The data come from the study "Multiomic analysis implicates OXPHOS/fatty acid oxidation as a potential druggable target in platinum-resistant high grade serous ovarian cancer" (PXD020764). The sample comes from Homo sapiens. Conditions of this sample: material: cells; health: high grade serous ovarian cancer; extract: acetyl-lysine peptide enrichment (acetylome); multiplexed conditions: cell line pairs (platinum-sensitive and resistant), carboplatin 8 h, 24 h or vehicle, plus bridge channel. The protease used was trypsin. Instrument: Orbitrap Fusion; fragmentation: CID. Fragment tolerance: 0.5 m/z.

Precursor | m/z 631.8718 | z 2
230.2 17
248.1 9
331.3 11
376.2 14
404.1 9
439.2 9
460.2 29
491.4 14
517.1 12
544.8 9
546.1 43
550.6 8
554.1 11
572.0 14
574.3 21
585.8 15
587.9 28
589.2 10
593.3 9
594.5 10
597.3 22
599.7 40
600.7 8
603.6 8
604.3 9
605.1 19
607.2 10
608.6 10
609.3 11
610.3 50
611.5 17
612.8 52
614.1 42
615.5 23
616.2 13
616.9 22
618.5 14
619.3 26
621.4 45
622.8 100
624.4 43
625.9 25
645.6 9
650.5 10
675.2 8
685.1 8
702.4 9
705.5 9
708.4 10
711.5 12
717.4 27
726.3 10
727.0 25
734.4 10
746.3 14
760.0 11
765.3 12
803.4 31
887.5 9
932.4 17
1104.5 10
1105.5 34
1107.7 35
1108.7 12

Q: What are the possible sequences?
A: (+229.16)-TEGAEK(+42.01)K(+229.16) (prob. 99%)

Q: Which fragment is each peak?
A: {"331.3": "b1", "376.2": "y1", "460.2": "b2", "517.1": "b3", "546.1": "y2", "622.8": "p-H2O++", "675.2": "y3", "717.4": "b5", "746.3": "y4", "803.4": "y5", "887.5": "b6", "932.4": "y6"}

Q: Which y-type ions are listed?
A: y1, y2, y3, y4, y5 and y6.

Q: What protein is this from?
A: 14-3-3 protein zeta/delta (YWHAZ, P63104), residues 69 to 75.

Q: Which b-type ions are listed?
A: b1, b2, b3, b5 and b6.

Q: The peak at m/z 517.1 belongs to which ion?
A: It is b3 at m/z 517.1: the first 3 residues (TEG), charge 1+.